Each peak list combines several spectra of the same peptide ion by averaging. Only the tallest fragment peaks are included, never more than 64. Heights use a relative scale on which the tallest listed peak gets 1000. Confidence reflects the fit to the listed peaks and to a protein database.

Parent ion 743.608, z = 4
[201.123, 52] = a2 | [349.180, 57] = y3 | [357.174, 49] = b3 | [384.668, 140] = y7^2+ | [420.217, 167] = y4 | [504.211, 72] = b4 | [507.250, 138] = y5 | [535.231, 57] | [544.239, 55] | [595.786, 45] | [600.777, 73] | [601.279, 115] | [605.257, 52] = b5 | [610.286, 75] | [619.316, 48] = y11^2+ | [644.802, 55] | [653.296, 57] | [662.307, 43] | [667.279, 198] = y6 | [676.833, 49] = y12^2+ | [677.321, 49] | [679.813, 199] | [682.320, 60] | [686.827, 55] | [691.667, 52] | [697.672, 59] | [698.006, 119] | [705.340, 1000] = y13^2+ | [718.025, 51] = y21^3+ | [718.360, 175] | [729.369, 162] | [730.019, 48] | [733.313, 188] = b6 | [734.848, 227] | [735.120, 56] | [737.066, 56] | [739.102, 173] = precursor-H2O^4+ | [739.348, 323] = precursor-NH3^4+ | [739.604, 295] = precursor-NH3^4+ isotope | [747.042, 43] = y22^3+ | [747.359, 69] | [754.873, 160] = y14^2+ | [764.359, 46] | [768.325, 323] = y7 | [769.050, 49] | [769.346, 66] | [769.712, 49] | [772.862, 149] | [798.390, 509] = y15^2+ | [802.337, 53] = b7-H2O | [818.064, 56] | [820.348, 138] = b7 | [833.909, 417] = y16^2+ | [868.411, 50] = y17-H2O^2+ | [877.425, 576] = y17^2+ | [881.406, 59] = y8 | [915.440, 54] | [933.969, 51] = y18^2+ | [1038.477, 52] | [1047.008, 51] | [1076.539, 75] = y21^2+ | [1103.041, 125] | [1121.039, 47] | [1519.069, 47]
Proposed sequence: DIQM(ox)TQSPSTLSASVGDRVTITC(cam)SASSR (confidence 99%)
PTMs: oxidation on M4 and carbamidomethylation on C23 | Residues the ladder does not order: D1-Q3, P8-T10, R18-T20, S26-R28

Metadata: Dissociation method: HCD.